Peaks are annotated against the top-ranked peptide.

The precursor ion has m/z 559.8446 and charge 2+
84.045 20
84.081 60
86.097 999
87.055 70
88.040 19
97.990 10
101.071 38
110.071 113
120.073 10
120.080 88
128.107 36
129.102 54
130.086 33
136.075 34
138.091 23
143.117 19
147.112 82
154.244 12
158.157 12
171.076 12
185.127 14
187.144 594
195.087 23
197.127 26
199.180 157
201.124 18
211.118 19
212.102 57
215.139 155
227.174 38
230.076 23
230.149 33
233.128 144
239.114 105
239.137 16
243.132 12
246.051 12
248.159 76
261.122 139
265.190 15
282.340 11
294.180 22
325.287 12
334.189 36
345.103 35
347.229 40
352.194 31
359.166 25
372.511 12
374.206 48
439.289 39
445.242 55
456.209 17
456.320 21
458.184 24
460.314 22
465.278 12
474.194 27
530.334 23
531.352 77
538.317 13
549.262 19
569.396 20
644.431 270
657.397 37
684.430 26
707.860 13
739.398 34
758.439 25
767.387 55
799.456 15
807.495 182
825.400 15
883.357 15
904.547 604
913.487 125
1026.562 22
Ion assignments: 84.081 imm. K-NH3 | 86.097 imm. L/I | 129.102 y_1-H2O | 130.086 y_1-NH3 | 136.075 imm. Y | 147.112 y_1 | 185.127 int IA | 187.144 a_2 | 197.127 b_2-H2O | 201.124 int VT | 215.139 b_2 | 230.149 y_2-H2O | 233.128 int PY-CO | 248.159 y_2 | 261.122 int PY | 294.180 b_3-H2O | 347.229 y_3 | 374.206 int LPY | 445.242 int PYIA | 460.314 y_4 | 531.352 y_5 | 644.431 y_6 | 657.397 int PYIALV | 807.495 y_7 | 904.547 y_8
Candidate peptides:
1. TLPYIALVTK (very strong)
Modified residues: none
Elemental formula: C54H91N11O14
Share of listed intensity explained: 69%
Bond coverage: 8 of 9
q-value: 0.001
Precursor neutral mass: 1117.675 Da

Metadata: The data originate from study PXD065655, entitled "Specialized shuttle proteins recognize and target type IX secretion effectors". The sample was taken from Flavobacterium johnsoniae. Sample details: strain: CJ1827 (streptomycin-resistant derivative of ATCC 17061); material: cell lysate; medium: Casitone Yeast Extract (CYE); extract: anti-GFP co-immunoprecipitation after DSSO cross-linking. Protein cleavage by trypsin. Acquired on Q Exactive Plus. Fragments with a clear isotope pattern were recalculated as singly charged ions.